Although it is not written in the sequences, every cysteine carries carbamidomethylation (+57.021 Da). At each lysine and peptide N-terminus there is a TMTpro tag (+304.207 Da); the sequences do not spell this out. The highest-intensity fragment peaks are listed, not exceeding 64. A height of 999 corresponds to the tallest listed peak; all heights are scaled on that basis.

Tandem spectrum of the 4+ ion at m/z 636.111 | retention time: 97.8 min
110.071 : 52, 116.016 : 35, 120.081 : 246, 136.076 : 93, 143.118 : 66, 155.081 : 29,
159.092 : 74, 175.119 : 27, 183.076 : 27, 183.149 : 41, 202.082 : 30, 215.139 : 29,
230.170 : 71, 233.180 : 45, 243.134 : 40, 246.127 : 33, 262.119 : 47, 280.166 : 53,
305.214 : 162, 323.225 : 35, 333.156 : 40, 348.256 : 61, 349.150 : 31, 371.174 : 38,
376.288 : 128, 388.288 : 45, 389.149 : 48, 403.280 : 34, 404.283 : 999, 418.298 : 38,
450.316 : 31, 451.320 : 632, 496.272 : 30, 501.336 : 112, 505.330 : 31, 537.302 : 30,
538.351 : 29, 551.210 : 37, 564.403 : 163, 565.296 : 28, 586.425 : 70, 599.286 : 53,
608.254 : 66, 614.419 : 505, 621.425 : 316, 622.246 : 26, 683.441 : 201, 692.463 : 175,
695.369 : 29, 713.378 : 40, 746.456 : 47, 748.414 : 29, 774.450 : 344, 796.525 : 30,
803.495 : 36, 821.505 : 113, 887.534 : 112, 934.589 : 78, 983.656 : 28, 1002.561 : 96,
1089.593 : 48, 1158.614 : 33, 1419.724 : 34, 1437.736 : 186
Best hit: VPLCIDSSNFAVIEAGLK (0.99)
Modified residues: only the fixed ones | Bond coverage: 14 of 17 | Organism: Rattus norvegicus | Precursor neutral mass: 2540.415 Da | Residues whose order the peaks leave open: S8-F10, A11-V12
Labelled peaks:
- 451.320: y1
- 564.403: y2
- 621.425: y3
- 692.463: y4
- 821.505: y5
- 934.589: y6
- 404.283: b1
- 501.336: b2
- 614.419: b3
- 774.450: b4
- 887.534: b5
- 1002.561: b6
- 1089.593: b7
- 1437.736: b10
- 803.495: y5-H2O
- 1158.614: b8-H2O
- 1419.724: b10-H2O
- 376.288: a1
- 586.425: a3
- 746.456: a4
- 202.082: int SN
- 215.139: int IE-CO
- 243.134: int IE
- 262.119: int NF
- 333.156: int NFA
- 349.150: int SNF
- 371.174: int PLC
- 389.149: int CID
- 599.286: int PLCID
- 120.081: imm. F
- 305.214: cleaved tag

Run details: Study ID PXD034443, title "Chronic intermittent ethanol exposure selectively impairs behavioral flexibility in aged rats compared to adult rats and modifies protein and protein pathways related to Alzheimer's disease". The biological material was derived from Rattus norvegicus. The sample: material: hippocampus; time: aged (70 weeks old at start); tmt mix: ethanol gavage and water gavage rats; fraction: 11. Digestion protease: trypsin. Measured on Q Exactive HF.